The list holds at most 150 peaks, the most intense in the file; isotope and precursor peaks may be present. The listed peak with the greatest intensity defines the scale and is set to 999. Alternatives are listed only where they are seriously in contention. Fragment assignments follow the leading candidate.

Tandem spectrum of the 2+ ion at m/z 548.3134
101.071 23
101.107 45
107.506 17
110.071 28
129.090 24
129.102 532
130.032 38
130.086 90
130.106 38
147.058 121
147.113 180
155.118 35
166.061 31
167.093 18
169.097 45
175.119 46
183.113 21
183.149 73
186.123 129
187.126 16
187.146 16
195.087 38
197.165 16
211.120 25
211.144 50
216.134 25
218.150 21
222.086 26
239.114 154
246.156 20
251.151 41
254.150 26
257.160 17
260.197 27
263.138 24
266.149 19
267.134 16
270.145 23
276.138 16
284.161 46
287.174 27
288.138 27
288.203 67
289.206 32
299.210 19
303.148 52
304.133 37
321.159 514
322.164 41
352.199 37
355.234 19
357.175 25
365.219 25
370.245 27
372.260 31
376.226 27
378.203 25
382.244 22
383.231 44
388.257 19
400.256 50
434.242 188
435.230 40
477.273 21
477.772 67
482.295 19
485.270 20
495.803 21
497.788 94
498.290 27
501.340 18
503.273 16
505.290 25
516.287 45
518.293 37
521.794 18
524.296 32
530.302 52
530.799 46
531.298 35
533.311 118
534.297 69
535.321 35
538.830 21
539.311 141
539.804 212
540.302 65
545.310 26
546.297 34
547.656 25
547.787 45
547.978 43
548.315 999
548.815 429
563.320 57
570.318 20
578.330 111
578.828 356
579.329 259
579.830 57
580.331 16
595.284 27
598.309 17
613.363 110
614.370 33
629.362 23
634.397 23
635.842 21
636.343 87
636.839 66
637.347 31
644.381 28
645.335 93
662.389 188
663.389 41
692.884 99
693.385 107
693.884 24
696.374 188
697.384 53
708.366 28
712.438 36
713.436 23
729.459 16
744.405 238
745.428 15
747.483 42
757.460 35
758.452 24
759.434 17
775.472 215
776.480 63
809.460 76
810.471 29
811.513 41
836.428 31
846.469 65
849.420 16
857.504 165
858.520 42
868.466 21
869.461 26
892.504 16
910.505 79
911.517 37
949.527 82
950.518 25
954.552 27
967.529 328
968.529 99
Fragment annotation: 147.113 (y1 +K) | 260.197 (y2 +L) | 388.257 (y3 +Q) | 501.340 (y4 +L) | 857.504 (y7 +LNE) | 497.788 (y8 2+ +H) | 239.114 (b2 +TH) | 352.199 (b3 +L) | 595.284 (b5 +NE) | 708.366 (b6 +L) | 836.428 (b7 +Q) | 129.102 (y1-H2O) | 130.086 (y1-NH3) | 613.363 (y5-NH3) | 211.120 (a2) | 539.311 (precursor-H2O 2+) | 539.804 (precursor-NH3 2+) | 548.315 (precursor 2+) | 101.071 (immonium Q) | 101.107 (immonium K) | 110.071 (immonium H) | 130.106 (y1-H2O 13C) | 498.290 (y8 2+ 13C) | 540.302 (precursor-NH3 2+ 13C) | 548.815 (precursor 2+ 13C) | 614.370 (y5-NH3 13C)
First choice: THLNELQLK - confident, 99%
Modifications: none; Chemical formula: C48H82N14O15; Precursor error: +3.5 ppm; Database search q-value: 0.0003; Source protein: RNA polymerase, sigma-24 subunit, ECF subfamily (Amuc_0459, B2UNI5); Protein positions: 131-139; Organism: Akkermansia muciniphila; Order not fixed by the main ion series: N4-E5
Looks chimeric with: AGKIDPVIGRDTEIR, 3+, precursor 547.31. Ions: 175.119 (y1) | 257.160 (b3) | 288.203 (y2) | 370.245 (b4) | 485.270 (b5) | 518.293 (y4)

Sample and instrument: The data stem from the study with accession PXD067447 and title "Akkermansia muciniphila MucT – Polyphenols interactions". Sampled organism(s): Akkermansia muciniphila ATCC BAA-835. Recorded for this sample: strain: MucT (ATCC BAA-835); material: cells; medium: basal medium; treatment: vehicle control; time: 21 h. Digestion was done with trypsin. Fragmentation was carried out by HCD, with Orbitrap Exploris 480 as the instrument.